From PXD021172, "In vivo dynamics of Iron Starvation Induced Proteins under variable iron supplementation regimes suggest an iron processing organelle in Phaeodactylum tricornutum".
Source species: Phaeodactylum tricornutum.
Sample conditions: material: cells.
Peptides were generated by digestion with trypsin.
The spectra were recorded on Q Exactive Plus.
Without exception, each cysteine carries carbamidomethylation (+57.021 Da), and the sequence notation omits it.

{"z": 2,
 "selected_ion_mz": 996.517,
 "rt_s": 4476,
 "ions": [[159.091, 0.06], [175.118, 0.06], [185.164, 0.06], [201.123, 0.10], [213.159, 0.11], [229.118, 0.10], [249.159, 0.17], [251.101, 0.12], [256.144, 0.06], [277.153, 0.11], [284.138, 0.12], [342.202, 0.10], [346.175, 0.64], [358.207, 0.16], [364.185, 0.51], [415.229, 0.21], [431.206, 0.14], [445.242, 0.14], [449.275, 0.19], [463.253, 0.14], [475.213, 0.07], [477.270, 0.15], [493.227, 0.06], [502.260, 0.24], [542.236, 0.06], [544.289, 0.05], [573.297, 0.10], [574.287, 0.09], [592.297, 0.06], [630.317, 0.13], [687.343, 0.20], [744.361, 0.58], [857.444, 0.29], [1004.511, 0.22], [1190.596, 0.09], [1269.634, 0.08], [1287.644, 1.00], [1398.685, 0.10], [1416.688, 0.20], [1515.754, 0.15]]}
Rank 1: LSYIVEPWFLGGGASGPGGK
ID confidence: near certain
Modifications: none; Formula: C94H138N22O26; Calculated monoisotopic mass: 1991.0153 Da; Bond coverage: 15 of 19; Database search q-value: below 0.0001; Measured neutral mass: 1991.019 Da
Annotation:
y4 358.207
y5 415.229
y6 502.260
y7 573.297
y8 630.317
y9 687.343
y10 744.361
y11 857.444
y12 1004.511
y13 1190.596
y14 1287.644
y15 1416.688
y16 1515.754
b2 201.123
b3 364.185
b4 477.270
y14-H2O 1269.634
y15-H2O 1398.685
b3-H2O 346.175
a4 449.275
internal-IV-CO 185.164
internal-IV 213.159
internal-VE 229.118
internal-YI-CO 249.159
internal-SY 251.101
internal-PW-CO 256.144
internal-YI 277.153
internal-PW 284.138
internal-IVE 342.202
internal-PWF 431.206
internal-SYIV 463.253
internal-PWFL 544.289
immonium W 159.091